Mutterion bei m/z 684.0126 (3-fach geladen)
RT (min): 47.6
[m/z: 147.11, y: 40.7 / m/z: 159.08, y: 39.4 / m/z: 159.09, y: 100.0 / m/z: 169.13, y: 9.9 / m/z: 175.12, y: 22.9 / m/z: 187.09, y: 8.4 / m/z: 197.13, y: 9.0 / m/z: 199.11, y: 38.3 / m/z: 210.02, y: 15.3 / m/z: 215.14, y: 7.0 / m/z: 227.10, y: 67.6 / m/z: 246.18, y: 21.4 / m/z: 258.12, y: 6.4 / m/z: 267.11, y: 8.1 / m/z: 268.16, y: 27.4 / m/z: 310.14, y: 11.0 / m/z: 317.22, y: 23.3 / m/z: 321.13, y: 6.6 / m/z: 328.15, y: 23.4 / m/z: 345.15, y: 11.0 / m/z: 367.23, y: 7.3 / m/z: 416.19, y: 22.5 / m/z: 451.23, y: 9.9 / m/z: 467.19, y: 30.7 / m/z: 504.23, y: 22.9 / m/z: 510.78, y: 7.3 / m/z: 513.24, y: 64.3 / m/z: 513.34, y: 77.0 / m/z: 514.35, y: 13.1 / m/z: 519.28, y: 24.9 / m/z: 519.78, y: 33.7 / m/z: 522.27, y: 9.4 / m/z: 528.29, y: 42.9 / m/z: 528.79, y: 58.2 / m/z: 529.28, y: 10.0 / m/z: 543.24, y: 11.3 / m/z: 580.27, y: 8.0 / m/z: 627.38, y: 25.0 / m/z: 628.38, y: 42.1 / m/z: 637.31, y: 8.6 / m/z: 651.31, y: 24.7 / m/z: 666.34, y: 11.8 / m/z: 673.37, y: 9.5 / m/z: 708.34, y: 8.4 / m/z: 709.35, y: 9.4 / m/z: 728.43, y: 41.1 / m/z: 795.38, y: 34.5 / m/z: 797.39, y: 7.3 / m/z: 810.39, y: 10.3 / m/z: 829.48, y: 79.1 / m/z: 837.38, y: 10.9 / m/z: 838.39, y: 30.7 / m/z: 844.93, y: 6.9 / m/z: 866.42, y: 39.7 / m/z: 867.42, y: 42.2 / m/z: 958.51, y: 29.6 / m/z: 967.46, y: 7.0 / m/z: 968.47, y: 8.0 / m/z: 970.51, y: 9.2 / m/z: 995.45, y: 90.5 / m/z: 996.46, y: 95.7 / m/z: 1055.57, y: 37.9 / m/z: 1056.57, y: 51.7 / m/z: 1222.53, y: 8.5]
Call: SAWALHEAEPETTNPVAVK
ID confidence: secure, 99%
Calculated mass: 2049.0167 Da | From protein: Corrinoid adenosyltransferase (RAM_39920, A0A9R0UD14) | Protein positions: 142-160 | Measured neutral mass: 2049.016 Da
Matched peaks: 147.11 = y1; 159.08 = b2; 159.09 = Imm-W; 169.13 = int(PV-CO); 197.13 = int(PV); 199.11 = int(EP-CO); 227.10 = int(EP); 246.18 = y2; 258.12 = int(AW); 267.11 = int(HE); 268.16 = int(PVA); 310.14 = int(PET-H2O); 317.22 = y3; 328.15 = int(PET); 345.15 = b3; 367.23 = int(PVAV); 416.19 = b4; 451.23 = int(ALHE); 467.19 = int(HEAE); 513.34 = y5; 519.28 = y10-H2O++; 519.78 = y10-NH3++; 528.29 = y10++; 529.28 = b5; 543.24 = int(PETTN); 627.38 = y6; 666.34 = b6; 728.43 = y7; 795.38 = b7; 829.48 = y8; 844.93 = y16-NH3++; 866.42 = b8; 867.42 = b16++; 958.51 = y9; 967.46 = a9; 968.47 = a9 iso1; 995.45 = b9; 996.46 = b9 iso1; 1055.57 = y10

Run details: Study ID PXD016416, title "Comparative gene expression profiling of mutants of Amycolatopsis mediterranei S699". This sample is of Amycolatopsis mediterranei S699 origin. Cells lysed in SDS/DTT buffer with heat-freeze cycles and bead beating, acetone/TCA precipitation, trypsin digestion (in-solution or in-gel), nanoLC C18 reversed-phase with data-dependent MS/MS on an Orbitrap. Recorded for this sample: material: cells. Proteolysis: trypsin. Which instrument? Q Exactive.